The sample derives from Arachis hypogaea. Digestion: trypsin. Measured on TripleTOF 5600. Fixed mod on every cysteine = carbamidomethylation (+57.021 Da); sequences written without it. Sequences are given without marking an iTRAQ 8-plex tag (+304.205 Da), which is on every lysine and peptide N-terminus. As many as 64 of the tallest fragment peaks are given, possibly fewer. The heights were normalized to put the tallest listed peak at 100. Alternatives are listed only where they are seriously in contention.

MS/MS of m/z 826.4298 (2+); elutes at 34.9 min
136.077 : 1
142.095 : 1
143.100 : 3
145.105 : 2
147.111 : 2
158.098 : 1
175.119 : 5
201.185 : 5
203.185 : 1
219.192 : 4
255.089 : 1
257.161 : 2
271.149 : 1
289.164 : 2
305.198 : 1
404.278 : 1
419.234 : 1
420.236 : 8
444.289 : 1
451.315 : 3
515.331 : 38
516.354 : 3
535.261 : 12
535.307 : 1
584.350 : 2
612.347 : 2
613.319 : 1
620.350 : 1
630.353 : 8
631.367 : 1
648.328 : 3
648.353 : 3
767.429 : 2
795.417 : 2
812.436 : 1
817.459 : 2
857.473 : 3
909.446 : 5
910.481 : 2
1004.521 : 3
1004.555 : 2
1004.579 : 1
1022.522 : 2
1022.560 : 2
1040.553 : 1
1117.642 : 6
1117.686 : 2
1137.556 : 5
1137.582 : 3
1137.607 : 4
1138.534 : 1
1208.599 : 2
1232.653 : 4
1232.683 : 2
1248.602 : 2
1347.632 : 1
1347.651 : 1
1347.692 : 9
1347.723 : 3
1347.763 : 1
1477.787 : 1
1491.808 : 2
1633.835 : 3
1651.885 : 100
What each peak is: y1 +R at 175.119 | y4 +GIV at 444.289 | y5 +A at 515.331 | y6 +N[Deamidated] at 630.353 | y8 +NI at 857.473 | y9 +F at 1004.555 | y10 +L at 1117.642 | y11 +D at 1232.653 | b1 +D at 420.236 | b2 +D at 535.261 | b3 +L at 648.353 | b4 +F at 795.417 | b5 +N at 909.446 | b6 +I at 1022.560 | b7 +N[Deamidated] at 1137.582 | b8 +A at 1208.599 | b11 +GIV at 1477.787 | y1-NH3 at 158.098 | y2-NH3 at 257.161 | y6-NH3 at 613.319 | b6-H2O at 1004.521 | b9-NH3 at 1248.602 | a3 at 620.350 | a4 at 767.429 | parent-H2O++ at 817.459 | parent at 1651.885
Sequence: DDLFNIN[Deamidated]AGIVR
Reliability: 0.99
Next best: none found
Modifications: deamidation on N7
Mass error: -26.2 ppm
Observed mass: 1650.845 Da
Order not shown by the fragments: G9-V11